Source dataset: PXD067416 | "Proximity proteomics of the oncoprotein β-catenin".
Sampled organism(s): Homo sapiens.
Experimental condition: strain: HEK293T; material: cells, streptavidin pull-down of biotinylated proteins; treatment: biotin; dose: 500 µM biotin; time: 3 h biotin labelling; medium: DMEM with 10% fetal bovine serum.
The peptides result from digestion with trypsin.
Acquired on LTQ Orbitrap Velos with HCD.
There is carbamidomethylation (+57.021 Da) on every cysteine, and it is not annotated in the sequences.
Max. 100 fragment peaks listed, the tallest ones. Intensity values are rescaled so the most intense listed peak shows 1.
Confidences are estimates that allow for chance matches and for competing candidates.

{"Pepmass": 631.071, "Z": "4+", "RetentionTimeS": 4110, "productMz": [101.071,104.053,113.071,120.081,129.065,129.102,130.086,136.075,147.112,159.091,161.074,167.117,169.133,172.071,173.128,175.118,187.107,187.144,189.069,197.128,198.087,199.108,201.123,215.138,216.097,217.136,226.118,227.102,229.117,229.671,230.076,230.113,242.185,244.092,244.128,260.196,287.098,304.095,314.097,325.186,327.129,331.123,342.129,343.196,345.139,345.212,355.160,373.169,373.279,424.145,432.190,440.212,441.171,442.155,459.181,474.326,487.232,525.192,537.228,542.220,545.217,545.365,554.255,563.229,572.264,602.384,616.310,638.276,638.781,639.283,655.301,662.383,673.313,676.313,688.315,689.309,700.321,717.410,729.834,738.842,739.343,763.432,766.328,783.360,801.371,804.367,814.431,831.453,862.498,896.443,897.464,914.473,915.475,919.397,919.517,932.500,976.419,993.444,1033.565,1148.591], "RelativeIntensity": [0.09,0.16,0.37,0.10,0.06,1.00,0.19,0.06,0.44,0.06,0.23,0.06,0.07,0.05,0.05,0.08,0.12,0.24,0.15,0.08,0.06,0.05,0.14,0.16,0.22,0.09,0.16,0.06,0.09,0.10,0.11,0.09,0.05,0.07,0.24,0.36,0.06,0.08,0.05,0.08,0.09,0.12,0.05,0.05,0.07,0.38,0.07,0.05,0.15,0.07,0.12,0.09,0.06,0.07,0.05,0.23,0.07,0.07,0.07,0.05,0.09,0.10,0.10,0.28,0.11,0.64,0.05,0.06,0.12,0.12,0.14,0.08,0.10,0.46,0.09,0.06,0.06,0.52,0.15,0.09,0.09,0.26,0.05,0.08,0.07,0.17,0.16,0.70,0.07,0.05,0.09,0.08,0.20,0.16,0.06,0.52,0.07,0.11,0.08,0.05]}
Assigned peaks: [(129.102, "y1-18"), (831.453, "y8"), (602.384, "y6"), (717.410, "y7"), (932.500, "y9"), (676.313, "b6"), (147.112, "y1"), (260.196, "y2"), (563.229, "b5"), (244.128, "internal-DK"), (187.144, "y3(2+)"), (161.074, "a2"), (474.326, "y4"), (216.097, "internal-TN"), (915.475, "y9-17"), (130.086, "y1-17"), (804.367, "b7"), (919.397, "b8"), (814.431, "y8-17"), (104.053, "M immonium"), (215.138, "internal-TI"), (373.279, "y3"), (729.834, "b14-18(2+)"), (189.069, "b2"), (201.123, "internal-VT"), (639.283, "b12(2+) iso1"), (331.123, "internal-TND"), (638.781, "b12(2+)"), (432.190, "b4"), (572.264, "b11-18(2+)"), (230.076, "internal-ND"), (545.365, "y5"), (739.343, "b14(2+) iso1"), (545.217, "b5-18"), (688.315, "b13(2+)"), (230.113, "internal-GAT"), (101.071, "Q immonium"), (738.842, "b14(2+)"), (197.128, "internal-TI-18"), (304.095, "b3"), (914.473, "y18-18(2+)"), (345.139, "internal-DGAT"), (976.419, "b9"), (244.092, "internal-QD"), (129.065, "internal-GA"), (198.087, "internal-TN-18"), (287.098, "internal-NDG"), (343.196, "internal-GATI"), (373.169, "internal-GDVT"), (173.128, "internal-VT-28"), (242.185, "y2-18")]
Peptide: GMDKMIQDGKGDVTITNDGATILK [0.99]
Modified residues: none
Theoretical neutral mass: 2520.2564 Da
Matched intensity: 69%
Backbone bonds with an ion: 20 of 23
From protein: T-complex protein 1 subunit delta (CCT4, P50991)
Position in protein: 56-79
Organism: Homo sapiens